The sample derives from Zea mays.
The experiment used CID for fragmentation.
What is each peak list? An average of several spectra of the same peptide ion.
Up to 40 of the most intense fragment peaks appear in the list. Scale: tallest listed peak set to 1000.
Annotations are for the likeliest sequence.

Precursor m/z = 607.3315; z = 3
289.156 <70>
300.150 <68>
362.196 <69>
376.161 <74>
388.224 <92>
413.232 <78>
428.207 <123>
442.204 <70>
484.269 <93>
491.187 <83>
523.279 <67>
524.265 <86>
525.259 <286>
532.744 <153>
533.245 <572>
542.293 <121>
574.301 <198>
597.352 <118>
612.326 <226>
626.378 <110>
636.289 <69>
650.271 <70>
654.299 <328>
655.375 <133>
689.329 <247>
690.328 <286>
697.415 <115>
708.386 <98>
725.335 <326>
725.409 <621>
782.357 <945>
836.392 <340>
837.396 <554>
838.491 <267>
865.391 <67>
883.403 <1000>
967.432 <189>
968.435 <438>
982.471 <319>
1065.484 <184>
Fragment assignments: y3 +QSK (362.196), y4 +Y (525.259), y5 +E (654.299), y6 +A (725.335), y7 +G (782.357), y8 +T (883.403), y8^2 (442.204), y9 +V (982.471), b7 (725.409), b8 +I (838.491), y5-H2O (636.289), y8-H2O (865.391), b5-H2O (523.279), b5-NH3 (524.265), b7-NH3 (708.386), a7 (697.415), int DIA (300.150), int DIAI (413.232), int QDIA (428.207)
Assignment: ALLQDIAIVTGAEYQSK (prob. 98%)
Monoisotopic mass: 1818.9727 Da; Explained intensity: 53%; Cleavages seen: 8 of 16